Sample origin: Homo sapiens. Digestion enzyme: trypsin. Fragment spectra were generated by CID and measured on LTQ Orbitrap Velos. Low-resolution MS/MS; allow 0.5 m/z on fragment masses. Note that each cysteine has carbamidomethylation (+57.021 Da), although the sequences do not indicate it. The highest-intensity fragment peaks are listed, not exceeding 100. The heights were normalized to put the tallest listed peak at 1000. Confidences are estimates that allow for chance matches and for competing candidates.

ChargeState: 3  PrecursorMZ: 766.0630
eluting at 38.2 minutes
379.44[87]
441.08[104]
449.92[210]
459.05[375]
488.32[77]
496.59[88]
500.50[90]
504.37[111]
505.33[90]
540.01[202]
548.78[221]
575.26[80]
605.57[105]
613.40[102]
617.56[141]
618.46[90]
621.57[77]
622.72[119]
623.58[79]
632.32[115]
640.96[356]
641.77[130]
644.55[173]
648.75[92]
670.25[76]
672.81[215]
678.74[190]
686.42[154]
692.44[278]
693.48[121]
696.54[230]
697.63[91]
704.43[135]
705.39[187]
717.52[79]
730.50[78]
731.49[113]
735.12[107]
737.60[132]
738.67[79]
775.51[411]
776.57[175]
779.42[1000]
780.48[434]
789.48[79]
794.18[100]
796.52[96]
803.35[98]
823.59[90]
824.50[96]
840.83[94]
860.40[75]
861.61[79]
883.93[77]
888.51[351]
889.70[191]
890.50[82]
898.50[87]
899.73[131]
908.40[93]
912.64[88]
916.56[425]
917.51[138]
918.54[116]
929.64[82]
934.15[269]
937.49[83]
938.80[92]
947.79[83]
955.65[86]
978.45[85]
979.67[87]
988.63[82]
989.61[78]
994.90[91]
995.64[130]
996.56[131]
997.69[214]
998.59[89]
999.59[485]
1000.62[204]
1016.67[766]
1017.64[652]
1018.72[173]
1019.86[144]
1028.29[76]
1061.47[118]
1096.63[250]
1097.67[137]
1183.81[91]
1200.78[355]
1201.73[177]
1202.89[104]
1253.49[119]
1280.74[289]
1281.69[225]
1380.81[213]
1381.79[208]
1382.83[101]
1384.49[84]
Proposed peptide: RTFVLSALQPSPT[-18.0106]HSSSNTQR
Certainty: 0.85
PTMs: dehydration on T13; Precursor error: -2.1 ppm; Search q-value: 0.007; Source protein: Inter-alpha-trypsin inhibitor heavy chain H1 (ITIH1, P19827); Location: 641-661; Organism: Homo sapiens; Neutral mass: 2295.167 Da
Assigned peaks: y6 (692.44) | y7 (779.42) | y8 (916.56) | y8^2+ (459.05) | y9 (999.59) | y10 (1096.63) | y12 (1280.74) | y12^2+ (640.96) | b4 (504.37) | b5 (617.56) | b6 (704.43) | b7 (775.51) | b9 (1016.67) | b11 (1200.78) | b13 (1380.81) | b19^2+ (997.69) | y8-H2O (898.50) | y6 M+1 (693.48) | b7 M+1 (776.57) | y7 M+1 (780.48) | y8 M+1 (917.51) | y9 M+1 (1000.62) | y10 M+1 (1097.67) | b11 M+1 (1201.73) | y12 M+1 (1281.69) | b13 M+1 (1381.79)